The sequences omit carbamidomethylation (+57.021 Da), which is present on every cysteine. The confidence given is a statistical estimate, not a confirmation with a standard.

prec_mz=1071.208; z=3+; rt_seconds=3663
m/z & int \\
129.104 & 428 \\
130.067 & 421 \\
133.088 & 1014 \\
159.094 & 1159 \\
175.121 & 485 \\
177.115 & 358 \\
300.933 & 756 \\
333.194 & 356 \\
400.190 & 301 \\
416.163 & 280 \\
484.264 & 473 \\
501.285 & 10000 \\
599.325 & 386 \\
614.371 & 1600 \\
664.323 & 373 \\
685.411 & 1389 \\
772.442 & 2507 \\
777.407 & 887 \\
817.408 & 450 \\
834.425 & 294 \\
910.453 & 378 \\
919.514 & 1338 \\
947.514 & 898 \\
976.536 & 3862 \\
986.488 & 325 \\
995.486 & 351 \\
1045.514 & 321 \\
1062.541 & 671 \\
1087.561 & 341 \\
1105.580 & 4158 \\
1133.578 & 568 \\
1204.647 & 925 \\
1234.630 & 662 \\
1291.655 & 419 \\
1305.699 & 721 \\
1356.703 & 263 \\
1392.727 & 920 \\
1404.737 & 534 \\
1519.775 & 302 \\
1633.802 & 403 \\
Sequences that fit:
1. KMFEQLGLDATGLNDWSTVEGFSAIPAGTR, secure
Formula: C142H219N37O46S
Monoisotopic mass: 3210.5656 Da
Share of listed intensity explained: 90%
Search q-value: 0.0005
Measured neutral mass: 3210.602 Da
Stretches of unproven order: K1-Q5, N14-D15, P26-A27, G28-T29
Peak annotations: 175.12 (y1); 333.19 (y3); 501.29 (y5); 614.37 (y6); 685.41 (y7); 772.44 (y8); 919.51 (y9); 976.54 (y10); 1105.58 (y11); 1204.65 (y12); 1305.70 (y13); 1392.73 (y14); 664.32 (b5); 777.41 (b6); 834.43 (b7); 947.51 (b8); 1062.54 (b9); 1133.58 (b10); 1234.63 (b11); 1291.66 (b12); 1404.74 (b13); 1633.80 (b15); 817.41 (b15(2+)); 910.45 (b16(2+)); 484.26 (y5-17); 1087.56 (y11-18); 1045.51 (b9-17); 995.49 (b18-18(2+)); 400.19 (internal-GLND); 416.16 (internal-NDW); 159.09 (imm W)

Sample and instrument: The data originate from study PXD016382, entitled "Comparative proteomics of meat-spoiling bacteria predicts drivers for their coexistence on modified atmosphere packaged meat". Experimental condition: material: bacterial cells; medium: meat simulation medium; time: exponential growth phase. Cleavage enzyme: trypsin. Fragmentation by HCD; spectra measured on Q Exactive HF-X.